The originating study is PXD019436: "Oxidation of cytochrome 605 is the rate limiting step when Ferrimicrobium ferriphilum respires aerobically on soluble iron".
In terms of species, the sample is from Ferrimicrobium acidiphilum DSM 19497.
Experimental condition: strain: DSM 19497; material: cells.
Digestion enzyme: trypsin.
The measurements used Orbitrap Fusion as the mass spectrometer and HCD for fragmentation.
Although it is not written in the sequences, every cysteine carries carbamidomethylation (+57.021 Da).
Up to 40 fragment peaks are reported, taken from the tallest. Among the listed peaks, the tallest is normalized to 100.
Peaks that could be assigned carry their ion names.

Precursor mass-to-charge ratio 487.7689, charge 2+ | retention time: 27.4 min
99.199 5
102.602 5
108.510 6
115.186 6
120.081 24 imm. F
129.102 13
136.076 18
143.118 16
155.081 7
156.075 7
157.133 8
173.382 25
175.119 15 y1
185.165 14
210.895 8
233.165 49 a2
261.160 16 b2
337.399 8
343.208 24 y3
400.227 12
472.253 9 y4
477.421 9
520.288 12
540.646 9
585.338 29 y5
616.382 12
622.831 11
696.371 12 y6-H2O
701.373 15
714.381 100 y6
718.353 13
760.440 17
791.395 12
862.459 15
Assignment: FIEIEPAR, 0.99
Modified residues: none
Elemental formula: C45H71N11O13
Calculated monoisotopic mass: 973.5233 Da
Precursor mass error: -0.0 ppm
Bond coverage: 5 of 7
Protein match: Acetamidase/formamidase family protein (FEAC_17800, A0A0D8FTY4)
Residues: 84-91
Measured neutral mass: 973.523 Da
Peptide ends: one end was not made by the enzyme